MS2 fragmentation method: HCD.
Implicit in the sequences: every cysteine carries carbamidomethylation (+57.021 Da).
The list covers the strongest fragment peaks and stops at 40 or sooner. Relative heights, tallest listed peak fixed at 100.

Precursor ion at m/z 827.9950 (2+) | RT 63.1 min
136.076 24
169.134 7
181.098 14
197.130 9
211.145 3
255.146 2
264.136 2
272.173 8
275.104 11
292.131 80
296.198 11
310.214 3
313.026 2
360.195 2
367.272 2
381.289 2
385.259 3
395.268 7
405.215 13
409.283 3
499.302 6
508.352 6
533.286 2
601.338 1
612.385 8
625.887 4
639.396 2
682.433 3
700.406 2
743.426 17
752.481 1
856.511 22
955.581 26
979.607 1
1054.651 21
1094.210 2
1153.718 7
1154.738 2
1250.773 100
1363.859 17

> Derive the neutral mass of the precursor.
The expression (m/z − 1.00728) × 2 evaluates to 1653.975 Da.

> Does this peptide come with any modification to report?
None.

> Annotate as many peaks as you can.
136.076  imm(Y)
169.134  int. PV-CO
197.130  int. PV
211.145  int. LP
255.146  y2-NH3
264.136  a2
272.173  y2
275.104  b2-NH3
292.131  b2
296.198  int. PVV
310.214  int. LPV
385.259  y3
395.268  int. PVVV
405.215  b3
409.283  int. LPVV
499.302  y4
508.352  int. PVVVL
601.338  b5
612.385  y5
625.887  y11^2+
639.396  int. PVVVLM
682.433  y12^2+
700.406  b6
743.426  y6
856.511  y7
955.581  y8
1054.651  y9
1153.718  y10
1250.773  y11
1363.859  y12

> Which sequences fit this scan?
YQLPVVVLMLNLPR
Assignment confidence: 99%
Also possible: nothing close